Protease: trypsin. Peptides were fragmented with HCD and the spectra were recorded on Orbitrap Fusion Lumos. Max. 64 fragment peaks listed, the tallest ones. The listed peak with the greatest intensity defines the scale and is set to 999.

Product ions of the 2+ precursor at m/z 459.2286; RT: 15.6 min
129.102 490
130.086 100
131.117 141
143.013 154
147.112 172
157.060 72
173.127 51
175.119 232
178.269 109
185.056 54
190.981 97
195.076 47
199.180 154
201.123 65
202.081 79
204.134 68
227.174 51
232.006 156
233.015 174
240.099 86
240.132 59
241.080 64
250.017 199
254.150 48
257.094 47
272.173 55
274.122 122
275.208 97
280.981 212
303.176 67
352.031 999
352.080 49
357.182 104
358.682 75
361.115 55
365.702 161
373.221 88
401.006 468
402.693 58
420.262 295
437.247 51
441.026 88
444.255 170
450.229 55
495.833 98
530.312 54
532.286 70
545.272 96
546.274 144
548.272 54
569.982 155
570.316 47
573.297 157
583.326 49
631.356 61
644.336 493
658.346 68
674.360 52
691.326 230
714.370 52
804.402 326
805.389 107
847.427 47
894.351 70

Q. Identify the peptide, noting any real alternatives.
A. LC[Carbamidomethyl]AEAPTR
Match confidence: very strong, 99%

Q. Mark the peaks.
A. {"644.336": "y6", "175.119": "y1", "444.255": "y4", "573.297": "y5", "274.122": "b2", "373.221": "y3", "402.693": "y7^2+", "450.229": "parent-H2O^2+"}

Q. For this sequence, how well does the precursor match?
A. With a calculated m/z of 459.2291, the error comes to -1.1 ppm.

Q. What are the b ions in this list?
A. b2.